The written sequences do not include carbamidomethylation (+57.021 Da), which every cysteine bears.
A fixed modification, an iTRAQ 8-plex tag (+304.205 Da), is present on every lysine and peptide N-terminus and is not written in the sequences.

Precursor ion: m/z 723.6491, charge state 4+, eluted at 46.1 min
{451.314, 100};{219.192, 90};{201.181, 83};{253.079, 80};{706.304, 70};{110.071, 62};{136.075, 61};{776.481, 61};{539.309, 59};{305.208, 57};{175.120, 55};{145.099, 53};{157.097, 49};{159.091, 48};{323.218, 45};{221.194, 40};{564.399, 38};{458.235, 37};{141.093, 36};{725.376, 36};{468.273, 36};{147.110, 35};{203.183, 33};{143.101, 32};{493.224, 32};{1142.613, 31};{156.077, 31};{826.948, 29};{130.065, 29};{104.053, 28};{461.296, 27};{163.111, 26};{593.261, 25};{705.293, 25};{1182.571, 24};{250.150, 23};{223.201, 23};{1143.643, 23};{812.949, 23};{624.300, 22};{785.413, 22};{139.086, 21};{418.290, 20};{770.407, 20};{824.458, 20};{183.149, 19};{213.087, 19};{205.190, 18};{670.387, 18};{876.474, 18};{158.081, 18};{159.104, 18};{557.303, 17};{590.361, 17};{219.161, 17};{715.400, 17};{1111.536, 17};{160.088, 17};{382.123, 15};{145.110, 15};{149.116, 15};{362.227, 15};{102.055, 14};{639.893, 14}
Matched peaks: 451.31 [y1]; 564.40 [y2]; 776.48 [y4]; 468.27 [b1]; 539.31 [b2]; 725.38 [b3]; 824.46 [b4]; 1111.54 [b7]; 1182.57 [b8]; 102.06 [Imm-E]; 104.05 [Imm-M]; 136.08 [Imm-Y]; 159.09 [Imm-W]
Best hit: YAWVGDDAMEIQKPDIK - 0.99
Monoisotopic mass: 2890.5667 Da
Cleavages seen: 9 of 16
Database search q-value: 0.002
Protein: protein-glutamine gamma-glutamyltransferase (B6CGM1)
Organism: Penaeus vannamei
Neutral mass: 2890.567 Da
Cleavage: one end was not made by the enzyme
Order not fixed by the main ion series: G5-D7, M9-K13, P14-D15

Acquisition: Origin (species): Penaeus vannamei. Conditions of this sample: material: hepatopancreas; treatment: white spot syndrome virus infection; time: 12 h post infection. The peptides come from proteins digested with trypsin. Instrument: Q Exactive HF.